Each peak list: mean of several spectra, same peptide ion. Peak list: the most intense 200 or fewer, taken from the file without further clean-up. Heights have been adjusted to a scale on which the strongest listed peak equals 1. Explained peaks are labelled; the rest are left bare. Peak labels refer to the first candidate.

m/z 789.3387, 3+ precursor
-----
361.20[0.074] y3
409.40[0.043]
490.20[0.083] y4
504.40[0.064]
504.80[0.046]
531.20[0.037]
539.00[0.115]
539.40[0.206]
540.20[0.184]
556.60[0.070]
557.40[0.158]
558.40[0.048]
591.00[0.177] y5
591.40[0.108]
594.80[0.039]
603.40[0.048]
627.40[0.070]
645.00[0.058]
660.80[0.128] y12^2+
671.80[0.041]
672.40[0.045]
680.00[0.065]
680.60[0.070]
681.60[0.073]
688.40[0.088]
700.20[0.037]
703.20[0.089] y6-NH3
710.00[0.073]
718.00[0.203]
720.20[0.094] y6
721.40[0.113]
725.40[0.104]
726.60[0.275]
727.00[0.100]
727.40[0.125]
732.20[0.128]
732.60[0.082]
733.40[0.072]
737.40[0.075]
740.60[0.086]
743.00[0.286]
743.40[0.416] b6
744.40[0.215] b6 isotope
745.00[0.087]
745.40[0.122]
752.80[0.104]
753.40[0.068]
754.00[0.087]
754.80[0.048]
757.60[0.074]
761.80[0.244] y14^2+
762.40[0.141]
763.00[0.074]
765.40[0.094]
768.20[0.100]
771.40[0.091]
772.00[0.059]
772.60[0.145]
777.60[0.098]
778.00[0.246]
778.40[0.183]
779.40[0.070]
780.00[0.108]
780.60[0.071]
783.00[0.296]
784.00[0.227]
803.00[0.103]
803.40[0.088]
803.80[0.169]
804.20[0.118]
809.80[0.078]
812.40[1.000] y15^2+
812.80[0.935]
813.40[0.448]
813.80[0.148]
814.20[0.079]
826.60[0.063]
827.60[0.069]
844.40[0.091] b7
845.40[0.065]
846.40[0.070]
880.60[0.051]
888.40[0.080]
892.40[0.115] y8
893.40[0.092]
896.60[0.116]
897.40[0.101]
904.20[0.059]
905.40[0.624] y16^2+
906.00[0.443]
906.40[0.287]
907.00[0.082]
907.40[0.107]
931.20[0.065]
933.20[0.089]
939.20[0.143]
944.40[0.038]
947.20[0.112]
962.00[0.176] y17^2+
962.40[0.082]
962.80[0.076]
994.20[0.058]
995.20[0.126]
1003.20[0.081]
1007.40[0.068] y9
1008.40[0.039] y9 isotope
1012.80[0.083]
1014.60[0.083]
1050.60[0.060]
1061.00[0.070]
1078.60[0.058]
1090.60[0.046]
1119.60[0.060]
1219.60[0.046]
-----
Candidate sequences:
1. DNLTLWTSDNQADGDETEEGR | 99%
PTMs: none
Calculated monoisotopic mass: 2364.9942 Da
Share of listed intensity explained: 24%
Bond coverage: 11 of 20
Order not shown by the fragments: D1-T4, S8-D9, N10-A12, G14-D15, E19-R21

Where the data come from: Sample from Danio rerio. Ion dissociation was performed by CID. Fragment m/z values are accurate only to about 0.5.